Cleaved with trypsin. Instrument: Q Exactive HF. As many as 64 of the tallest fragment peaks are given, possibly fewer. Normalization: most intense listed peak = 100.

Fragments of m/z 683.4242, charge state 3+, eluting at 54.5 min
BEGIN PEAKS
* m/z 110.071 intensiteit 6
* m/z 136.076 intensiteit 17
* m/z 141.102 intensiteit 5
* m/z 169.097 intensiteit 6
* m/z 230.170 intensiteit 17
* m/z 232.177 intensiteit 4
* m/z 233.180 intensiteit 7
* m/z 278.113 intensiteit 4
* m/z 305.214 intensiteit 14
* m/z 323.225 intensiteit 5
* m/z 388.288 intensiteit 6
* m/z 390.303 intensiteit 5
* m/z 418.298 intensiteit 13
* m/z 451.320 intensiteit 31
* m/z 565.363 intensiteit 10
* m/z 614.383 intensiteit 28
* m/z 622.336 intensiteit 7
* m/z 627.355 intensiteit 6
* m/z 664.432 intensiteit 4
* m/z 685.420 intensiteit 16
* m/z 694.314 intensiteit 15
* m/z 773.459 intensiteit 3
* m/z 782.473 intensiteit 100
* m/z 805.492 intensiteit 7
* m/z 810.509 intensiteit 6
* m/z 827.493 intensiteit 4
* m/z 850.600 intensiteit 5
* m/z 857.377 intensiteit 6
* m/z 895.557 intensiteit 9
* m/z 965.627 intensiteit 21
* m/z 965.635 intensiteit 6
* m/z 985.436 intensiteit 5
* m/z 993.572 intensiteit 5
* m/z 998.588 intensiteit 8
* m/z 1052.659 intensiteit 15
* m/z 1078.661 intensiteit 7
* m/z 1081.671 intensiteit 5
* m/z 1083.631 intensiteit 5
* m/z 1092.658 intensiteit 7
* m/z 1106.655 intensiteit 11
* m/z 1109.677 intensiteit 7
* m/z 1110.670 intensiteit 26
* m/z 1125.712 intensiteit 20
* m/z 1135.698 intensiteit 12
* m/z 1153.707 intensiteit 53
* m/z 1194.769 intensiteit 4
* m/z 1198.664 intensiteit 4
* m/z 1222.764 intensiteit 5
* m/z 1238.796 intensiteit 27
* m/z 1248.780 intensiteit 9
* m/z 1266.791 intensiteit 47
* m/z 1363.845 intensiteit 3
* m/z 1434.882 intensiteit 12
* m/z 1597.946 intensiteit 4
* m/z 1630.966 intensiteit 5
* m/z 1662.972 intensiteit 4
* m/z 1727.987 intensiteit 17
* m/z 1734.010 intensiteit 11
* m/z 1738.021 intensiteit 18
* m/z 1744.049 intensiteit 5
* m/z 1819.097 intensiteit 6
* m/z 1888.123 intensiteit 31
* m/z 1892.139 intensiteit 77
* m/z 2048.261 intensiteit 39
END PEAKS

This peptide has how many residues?
Peptide length = 10 residues.

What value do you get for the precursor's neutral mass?
In daltons, 2047.251, from (m/z − 1.00728) × 3.

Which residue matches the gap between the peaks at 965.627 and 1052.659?
The distance between the peaks is 87.032, which fits the residue mass of serine (S), 87.032.

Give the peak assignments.
y1 = 451.32, y2 = 614.38, y3 = 685.42, y4 = 782.47, y5 = 895.56, y7 = 1083.63, y8 = 1198.66, y9 = 1630.97, b1 = 418.30, b2 = 850.60, b3 = 965.63, b4 = 1052.66, b5 = 1153.71, b6 = 1266.79, b7 = 1363.85, b8 = 1434.88, b9 = 1597.95, b5-18 = 1135.70, b6-18 = 1248.78, a1 = 390.30, a5 = 1125.71, a6 = 1238.80, prec = 2048.26, internal-PA-28 = 141.10, internal-PA = 169.10, imm. Y = 136.08, tag ion = 305.21

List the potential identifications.
(+304.21)-IK(+304.21)DSTLPAYK(+304.21) (0.99)

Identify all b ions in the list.
b1, b2, b3, b4, b5, b6, b7, b8 and b9.